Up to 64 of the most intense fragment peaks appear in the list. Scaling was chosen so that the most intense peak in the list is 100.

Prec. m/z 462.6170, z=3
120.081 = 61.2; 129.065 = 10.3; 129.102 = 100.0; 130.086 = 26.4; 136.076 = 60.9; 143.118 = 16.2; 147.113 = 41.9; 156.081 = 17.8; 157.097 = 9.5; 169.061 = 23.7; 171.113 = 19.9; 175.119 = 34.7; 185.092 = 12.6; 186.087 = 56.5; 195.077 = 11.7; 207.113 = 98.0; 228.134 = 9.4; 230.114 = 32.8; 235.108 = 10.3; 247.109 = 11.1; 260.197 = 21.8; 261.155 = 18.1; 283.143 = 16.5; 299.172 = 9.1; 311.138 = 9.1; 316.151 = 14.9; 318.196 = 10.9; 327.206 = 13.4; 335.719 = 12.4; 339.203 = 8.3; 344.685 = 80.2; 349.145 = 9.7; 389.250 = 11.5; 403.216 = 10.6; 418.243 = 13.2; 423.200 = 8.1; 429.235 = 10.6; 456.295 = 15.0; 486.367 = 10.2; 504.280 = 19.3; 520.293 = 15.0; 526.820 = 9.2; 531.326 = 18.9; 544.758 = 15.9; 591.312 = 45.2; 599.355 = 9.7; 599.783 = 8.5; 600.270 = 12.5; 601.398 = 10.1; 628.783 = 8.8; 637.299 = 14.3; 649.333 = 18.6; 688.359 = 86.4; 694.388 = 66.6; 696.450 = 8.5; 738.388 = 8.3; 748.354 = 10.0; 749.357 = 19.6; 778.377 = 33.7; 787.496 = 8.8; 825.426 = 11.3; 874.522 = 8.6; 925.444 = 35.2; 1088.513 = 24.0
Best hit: KKTGPSVSDLILK, 99%
Modifications: none
Matched intensity: 17%
Backbone bonds with an ion: 7 of 12
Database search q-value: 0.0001
Order taken from the database: T3-P5, V7-S8
Ions assigned:
129.102,b2++
130.086,y1-NH3
147.113,y1
171.113,b3-NH3++
260.197,y2
486.367,y4
599.355,b6
601.398,y5
787.496,y7
874.522,y8
Probably mixed in: LGQYFEEMKNK [z=3] - y2 261.155, b3 299.172, y3 389.250, y4 520.293, y5 649.333, y6 778.377, y7 925.444, y8 1088.513

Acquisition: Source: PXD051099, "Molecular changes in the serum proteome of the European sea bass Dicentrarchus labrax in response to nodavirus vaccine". Organism(s): Dicentrarchus labrax. The study characterises the serum proteome of European sea bass by shotgun proteomics and compares serum from fish vaccinated against red-spotted grouper nervous necrosis nodavirus (RGNNV) with serum from unvaccinated fish. Recorded for this sample: material: blood serum. The protease here was trypsin. The peptides were measured on Orbitrap Exploris 480.